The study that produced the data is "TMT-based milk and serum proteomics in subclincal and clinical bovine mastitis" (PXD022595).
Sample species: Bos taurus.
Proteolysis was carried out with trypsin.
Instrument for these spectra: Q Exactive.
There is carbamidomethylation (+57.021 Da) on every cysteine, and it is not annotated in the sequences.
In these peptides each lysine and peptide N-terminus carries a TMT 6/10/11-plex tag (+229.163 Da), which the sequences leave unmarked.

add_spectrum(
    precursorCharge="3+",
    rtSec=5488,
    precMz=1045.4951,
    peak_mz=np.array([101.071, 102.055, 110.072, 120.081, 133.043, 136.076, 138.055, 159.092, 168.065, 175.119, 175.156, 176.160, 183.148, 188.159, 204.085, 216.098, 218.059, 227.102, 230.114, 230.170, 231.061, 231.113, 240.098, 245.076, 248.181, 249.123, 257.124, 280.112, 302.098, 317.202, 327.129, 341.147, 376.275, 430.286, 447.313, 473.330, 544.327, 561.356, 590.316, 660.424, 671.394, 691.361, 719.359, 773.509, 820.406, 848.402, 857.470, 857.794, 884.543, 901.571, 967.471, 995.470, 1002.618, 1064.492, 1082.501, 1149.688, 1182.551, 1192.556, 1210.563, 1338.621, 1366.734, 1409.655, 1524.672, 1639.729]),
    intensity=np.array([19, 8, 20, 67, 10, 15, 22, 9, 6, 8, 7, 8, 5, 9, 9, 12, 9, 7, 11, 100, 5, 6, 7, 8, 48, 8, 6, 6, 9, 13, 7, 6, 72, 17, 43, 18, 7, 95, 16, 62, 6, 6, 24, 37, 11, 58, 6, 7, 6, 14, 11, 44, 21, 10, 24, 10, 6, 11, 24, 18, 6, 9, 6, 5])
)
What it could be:
1. SICEEFSQQADDEGCFTQLVNAK, probability 0.99
Elemental formula: C127[13C]8H210N32[15N]2O47S2
Intensity explained: 79%
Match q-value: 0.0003
Interpreted peaks:
| m/z | ion |
|---|---|
| 101.071 | Q immonium |
| 102.055 | E immonium |
| 120.081 | F immonium |
| 133.043 | C(cam) immonium |
| 216.098 | int SQ |
| 218.059 | int GC |
| 230.114 | int TQ |
| 230.170 | intact tag |
| 231.061 | int DD |
| 231.113 | int FT-H2O |
| 245.076 | int DE |
| 249.123 | int FT |
| 257.124 | int QQ |
| 302.098 | int ADD |
| 317.202 | b1 |
| 376.275 | y1 |
| 430.286 | b2 |
| 447.313 | y2 |
| 544.327 | y3-NH3 |
| 561.356 | y3 |
| 590.316 | b3 |
| 660.424 | y4 |
| 691.361 | a4 |
| 719.359 | b4 |
| 773.509 | y5 |
| 820.406 | a5 |
| 848.402 | b5 |
| 884.543 | y6-NH3 |
| 901.571 | y6 |
| 967.471 | a6 |
| 995.470 | b6 |
| 1002.618 | y7 |
| 1064.492 | b7-H2O |
| 1082.501 | b7 |
| 1149.688 | y8 |
| 1192.556 | b8-H2O |
| 1210.563 | b8 |
| 1338.621 | b9 |
| 1366.734 | y10 |
| 1409.655 | b10 |
| 1524.672 | b11 |